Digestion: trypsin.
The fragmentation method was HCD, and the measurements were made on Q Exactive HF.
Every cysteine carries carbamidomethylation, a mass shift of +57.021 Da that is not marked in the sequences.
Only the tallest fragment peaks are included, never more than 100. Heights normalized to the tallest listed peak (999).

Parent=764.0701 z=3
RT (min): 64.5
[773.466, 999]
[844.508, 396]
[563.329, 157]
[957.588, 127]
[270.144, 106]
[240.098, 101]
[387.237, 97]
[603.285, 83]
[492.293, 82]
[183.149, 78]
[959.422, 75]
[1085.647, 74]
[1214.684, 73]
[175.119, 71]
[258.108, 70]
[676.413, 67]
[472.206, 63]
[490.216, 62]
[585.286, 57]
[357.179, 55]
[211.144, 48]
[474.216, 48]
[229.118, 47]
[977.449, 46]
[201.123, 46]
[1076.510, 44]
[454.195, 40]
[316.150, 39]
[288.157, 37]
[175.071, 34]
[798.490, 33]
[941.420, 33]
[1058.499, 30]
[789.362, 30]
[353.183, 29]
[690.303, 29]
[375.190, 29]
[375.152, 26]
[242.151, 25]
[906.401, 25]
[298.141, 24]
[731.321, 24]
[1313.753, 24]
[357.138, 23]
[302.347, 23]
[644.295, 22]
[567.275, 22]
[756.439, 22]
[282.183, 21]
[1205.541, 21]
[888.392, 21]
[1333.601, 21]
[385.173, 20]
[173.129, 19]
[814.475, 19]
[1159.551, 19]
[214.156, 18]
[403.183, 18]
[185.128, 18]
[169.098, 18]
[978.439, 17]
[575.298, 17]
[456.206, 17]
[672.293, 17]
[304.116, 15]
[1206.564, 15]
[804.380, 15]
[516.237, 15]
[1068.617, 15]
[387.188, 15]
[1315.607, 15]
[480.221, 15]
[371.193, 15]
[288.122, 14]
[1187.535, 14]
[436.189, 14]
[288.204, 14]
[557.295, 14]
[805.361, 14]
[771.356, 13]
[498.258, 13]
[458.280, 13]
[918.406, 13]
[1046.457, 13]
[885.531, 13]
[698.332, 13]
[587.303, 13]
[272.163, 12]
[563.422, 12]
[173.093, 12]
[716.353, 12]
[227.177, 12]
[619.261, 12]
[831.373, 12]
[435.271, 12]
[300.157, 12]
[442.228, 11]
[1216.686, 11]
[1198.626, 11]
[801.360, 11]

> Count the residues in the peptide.
Length: 22 residues.

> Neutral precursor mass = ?
Computed: 2289.188 Da. Method: (m/z − 1.00728) × 3.

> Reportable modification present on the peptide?
No, none to report.

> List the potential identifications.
{"SSISDISDTAVEQLAPLAGFLR": 0.99}

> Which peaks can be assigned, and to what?
169.098: internal AP | 173.093: internal TA | 173.129: internal SI-CO | 175.071: b2 | 175.119: y1 | 183.149: internal PL-CO | 185.128: internal LA | 201.123: internal SI | 211.144: internal PL | 214.156: internal QL-CO | 229.118: internal DI | 240.098: internal EQ-H2O | 242.151: internal QL | 258.108: internal EQ | 270.144: b3-H2O | 272.163: internal TAV | 282.183: internal LAP | 288.157: b3 | 288.204: y2 | 298.141: internal ISD-H2O | 300.157: internal AVE | 304.116: internal SDT | 316.150: internal ISD | 353.183: internal EQL-H2O | 357.179: b4-H2O | 371.193: internal EQL | 375.152: internal SDTA | 375.190: b4 | 387.188: internal DTAV | 387.237: y7^2 | 403.183: internal SISD | 435.271: y3 | 442.228: internal EQLA | 472.206: b5-H2O | 490.216: b5 | 492.293: y4 | 563.329: y5 | 585.286: b6-H2O | 676.413: y6 | 756.439: y7-NH3 | 773.466: y7 | 805.361: b8 | 844.508: y8 | 888.392: b9-H2O | 906.401: b9 | 957.588: y9 | 959.422: b10-H2O | 977.449: b10 | 1058.499: b11-H2O | 1068.617: y10-NH3 | 1076.510: b11 | 1085.647: y10 | 1187.535: b12-H2O | 1205.541: b12 | 1214.684: y11 | 1313.753: y12 | 1315.607: b13-H2O | 1333.601: b13

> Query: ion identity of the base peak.
For m/z 773.466, the assignment is y7: the last 7 residues (PLAGFLR), charge 1+.